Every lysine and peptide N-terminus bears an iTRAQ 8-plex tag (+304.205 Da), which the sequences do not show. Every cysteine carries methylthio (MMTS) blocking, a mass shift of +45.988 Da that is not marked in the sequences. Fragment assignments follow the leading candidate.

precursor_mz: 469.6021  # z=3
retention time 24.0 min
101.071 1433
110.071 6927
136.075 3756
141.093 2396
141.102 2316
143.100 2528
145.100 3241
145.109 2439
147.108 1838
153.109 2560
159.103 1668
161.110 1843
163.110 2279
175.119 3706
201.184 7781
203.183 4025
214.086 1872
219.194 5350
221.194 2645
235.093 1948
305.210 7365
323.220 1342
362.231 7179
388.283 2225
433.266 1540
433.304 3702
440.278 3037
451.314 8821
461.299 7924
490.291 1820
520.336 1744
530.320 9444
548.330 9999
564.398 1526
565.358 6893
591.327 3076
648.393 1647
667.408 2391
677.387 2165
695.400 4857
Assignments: 548.330 (b3), 530.320 (b3-H2O), 451.314 (y1), 461.299 (b2), 305.210 (whole tag), 362.231 (b1), 565.358 (y2), 695.400 (b4), 433.304 (a2), 667.408 (a4), 677.387 (b4-H2O), 520.336 (a3), 648.393 (y3-CH4SO)
Putative IDs: {"GVSFM(+15.99)NK": "99%"}
Modified residues: oxidation on M5
Formula: C48[13C]14H103N15[15N]2O17S
Calculated mass: 1405.7849 Da
Explained intensity: 49%
Stretches of unproven order: none

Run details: The specimen is from Triticum aestivum. Sample details: strain: near-isogenic line pair qDSI.4B.1-8; material: flag leaf; time: 7 days after anthesis; fraction: 8. Digestion enzyme: trypsin. The instrument in this experiment was Q Exactive HF.